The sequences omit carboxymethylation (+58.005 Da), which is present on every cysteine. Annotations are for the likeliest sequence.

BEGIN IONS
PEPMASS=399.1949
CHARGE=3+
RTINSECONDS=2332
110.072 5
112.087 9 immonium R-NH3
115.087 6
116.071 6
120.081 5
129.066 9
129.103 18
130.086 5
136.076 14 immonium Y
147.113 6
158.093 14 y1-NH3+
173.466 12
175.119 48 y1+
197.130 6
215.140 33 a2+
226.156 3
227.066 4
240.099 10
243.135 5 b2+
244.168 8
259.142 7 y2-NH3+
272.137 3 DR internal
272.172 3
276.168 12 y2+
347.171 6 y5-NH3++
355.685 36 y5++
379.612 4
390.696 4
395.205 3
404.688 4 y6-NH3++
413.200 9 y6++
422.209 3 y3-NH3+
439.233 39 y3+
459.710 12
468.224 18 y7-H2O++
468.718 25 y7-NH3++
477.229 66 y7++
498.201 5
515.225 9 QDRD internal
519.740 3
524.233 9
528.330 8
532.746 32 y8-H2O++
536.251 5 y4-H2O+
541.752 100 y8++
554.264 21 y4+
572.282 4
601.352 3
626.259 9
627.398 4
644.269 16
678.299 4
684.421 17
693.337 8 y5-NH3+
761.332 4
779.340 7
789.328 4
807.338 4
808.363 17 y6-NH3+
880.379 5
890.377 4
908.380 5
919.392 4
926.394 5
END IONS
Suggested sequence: LEQDRDYTR
Confidence: 99%
Calculated mass: 1194.5629 Da
Share of listed intensity explained: 68%
Protein match: Serine/threonine-protein kinase 10 (STK10, O94804)
Position in protein: 644-652
Neutral mass: 1194.563 Da
Order taken from the database: none

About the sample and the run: The origin of the sample is Homo sapiens. The peptides result from digestion with trypsin. Instrument for these spectra: Orbitrap Fusion.